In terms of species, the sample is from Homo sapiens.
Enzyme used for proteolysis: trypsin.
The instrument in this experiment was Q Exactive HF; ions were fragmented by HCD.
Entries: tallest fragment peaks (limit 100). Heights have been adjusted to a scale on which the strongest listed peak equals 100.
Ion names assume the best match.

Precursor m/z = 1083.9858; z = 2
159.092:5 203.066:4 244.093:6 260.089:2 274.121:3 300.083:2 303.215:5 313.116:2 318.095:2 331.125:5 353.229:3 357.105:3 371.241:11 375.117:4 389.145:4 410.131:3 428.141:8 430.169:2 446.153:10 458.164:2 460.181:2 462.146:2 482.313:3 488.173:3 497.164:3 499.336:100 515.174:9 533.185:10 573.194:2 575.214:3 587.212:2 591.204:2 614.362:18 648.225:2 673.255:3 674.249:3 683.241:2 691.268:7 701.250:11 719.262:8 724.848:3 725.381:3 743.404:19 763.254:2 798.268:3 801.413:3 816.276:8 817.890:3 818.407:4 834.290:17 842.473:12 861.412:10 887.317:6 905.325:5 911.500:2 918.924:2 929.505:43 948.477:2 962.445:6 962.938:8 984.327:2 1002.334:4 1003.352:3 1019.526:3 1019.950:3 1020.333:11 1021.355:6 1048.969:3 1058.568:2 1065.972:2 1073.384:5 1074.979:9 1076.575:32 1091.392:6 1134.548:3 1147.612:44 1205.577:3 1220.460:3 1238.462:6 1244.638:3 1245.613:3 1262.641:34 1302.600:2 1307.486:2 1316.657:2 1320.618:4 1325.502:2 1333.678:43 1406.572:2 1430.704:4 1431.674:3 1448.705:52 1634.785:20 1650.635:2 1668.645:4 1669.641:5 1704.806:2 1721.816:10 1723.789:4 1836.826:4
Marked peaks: 159.092 = W immonium, 203.066 = internal DS, 244.093 = b3, 260.089 = internal GDS, 274.121 = internal SW, 300.083 = internal DSD-H2O, 303.215 = y2, 313.116 = b4-H2O, 318.095 = internal DSD, 331.125 = b4, 353.229 = internal PVR, 375.117 = internal GDSD, 389.145 = internal DSW, 428.141 = b5-H2O, 446.153 = b5, 460.181 = internal SWDA, 482.313 = y4-NH3, 499.336 = y4, 515.174 = b6-H2O, 533.185 = b6, 614.362 = y5, 691.268 = a7, 701.250 = b7-H2O, 719.262 = b7, 724.848 = y13++, 743.404 = y6, 816.276 = b8-H2O, 817.890 = y14++, 834.290 = b8, 842.473 = y7, 861.412 = y15++, 887.317 = b9-H2O, 905.325 = b9, 911.500 = y8-H2O, 918.924 = y16++, 929.505 = y8, 962.445 = y17++, 962.938 = y17++ iso1, 1019.950 = y18++, 1058.568 = y9-H2O, 1073.384 = b11-H2O, 1074.979 = precursor-H2O++, 1076.575 = y9, 1091.392 = b11, 1147.612 = y10, 1220.460 = b12-H2O, 1238.462 = b12, 1244.638 = y11-H2O, 1245.613 = y11-NH3, 1262.641 = y11, 1307.486 = b13-H2O, 1316.657 = y12-NH3, 1325.502 = b13, 1333.678 = y12, 1430.704 = y13-H2O, 1431.674 = y13-NH3, 1448.705 = y13, 1634.785 = y14, 1650.635 = b16-H2O, 1668.645 = b16, 1669.641 = b16 iso1, 1721.816 = y15, 1836.826 = y16
Suggested sequence: AGDSDSWDADAFSVEDPVRK (0.99)
Chemical formula: C92H135N25O36
Precursor error: +3.2 ppm
Explained intensity: 85%
Bond coverage: 16 of 19
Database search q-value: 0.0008
Organism: Homo sapiens
Stretches of unproven order: A1-G2, P17-V18, R19-K20